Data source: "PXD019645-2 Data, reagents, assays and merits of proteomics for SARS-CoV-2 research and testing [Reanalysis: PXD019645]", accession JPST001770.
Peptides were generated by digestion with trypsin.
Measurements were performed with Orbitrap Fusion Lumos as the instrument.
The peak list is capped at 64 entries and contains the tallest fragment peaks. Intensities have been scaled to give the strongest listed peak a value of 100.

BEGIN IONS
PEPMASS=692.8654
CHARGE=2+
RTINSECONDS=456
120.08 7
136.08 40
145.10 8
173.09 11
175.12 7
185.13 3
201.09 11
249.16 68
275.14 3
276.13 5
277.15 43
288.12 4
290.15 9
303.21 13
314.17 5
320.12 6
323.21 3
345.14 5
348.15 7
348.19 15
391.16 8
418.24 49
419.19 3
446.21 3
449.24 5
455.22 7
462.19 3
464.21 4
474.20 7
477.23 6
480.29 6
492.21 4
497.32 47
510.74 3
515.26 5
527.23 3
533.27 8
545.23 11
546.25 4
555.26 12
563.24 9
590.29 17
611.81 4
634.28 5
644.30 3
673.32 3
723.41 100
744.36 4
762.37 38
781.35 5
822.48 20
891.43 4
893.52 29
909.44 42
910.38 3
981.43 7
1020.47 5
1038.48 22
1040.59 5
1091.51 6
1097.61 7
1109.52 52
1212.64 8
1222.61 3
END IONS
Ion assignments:
- y1 +R, 175.12
- y2 +K, 303.21
- y4 +PP, 497.32
- y6 +PE, 723.41
- y7 +V, 822.48
- y8 +A, 893.52
- y9 +F, 1040.59
- y10 +G, 1097.61
- y11 +D, 1212.64
- b2 +TA, 173.09
- b3 +D, 288.12
- b4 +G, 345.14
- b5 +F, 492.21
- b6 +A, 563.24
- y4-17, 480.29
- b5-18, 474.20
- b6-18, 545.23
- b7-18, 644.30
- a2, 145.10
- a5, 464.21
- internal-GFA, 276.13
- internal-DGF, 320.12
- internal-PPK, 323.21
- internal-ADGF, 391.16
- immonium F, 120.08
Proposed peptide: TADGFAVPEPPKR, 99%
PTMs: none
Explained intensity: 39%
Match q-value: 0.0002
Observed mass: 1383.716 Da
Residues the ladder does not order: T1-A2, P8-E9